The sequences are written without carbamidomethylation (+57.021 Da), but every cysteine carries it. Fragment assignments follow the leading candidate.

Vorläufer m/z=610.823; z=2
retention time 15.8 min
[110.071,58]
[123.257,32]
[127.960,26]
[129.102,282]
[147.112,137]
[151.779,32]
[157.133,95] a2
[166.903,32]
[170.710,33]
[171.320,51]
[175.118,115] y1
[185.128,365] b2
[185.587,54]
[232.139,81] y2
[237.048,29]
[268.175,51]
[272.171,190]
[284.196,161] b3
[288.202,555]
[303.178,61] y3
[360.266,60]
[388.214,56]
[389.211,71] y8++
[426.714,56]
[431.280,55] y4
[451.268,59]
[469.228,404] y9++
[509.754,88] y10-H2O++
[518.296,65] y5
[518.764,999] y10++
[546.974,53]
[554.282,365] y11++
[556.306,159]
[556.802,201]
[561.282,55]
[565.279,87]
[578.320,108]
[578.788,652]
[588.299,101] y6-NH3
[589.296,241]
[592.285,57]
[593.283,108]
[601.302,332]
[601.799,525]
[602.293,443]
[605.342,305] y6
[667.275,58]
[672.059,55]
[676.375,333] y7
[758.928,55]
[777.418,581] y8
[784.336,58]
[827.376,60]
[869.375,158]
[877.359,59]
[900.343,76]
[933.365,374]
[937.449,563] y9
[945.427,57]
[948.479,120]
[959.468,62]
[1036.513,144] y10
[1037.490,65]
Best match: LAVCTASSKAGR
Estimated probability: 99%
Alternative assignments: none close
Modifications: only the fixed ones
Molecular formula: C49H89N17O17S
Monoisotopic mass: 1219.6343 Da
Cleavages seen: 11 of 11
Observed mass: 1219.631 Da

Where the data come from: Conditions of this sample: run type: standard. How were the ions fragmented? By HCD. The sample consists of synthetic peptides.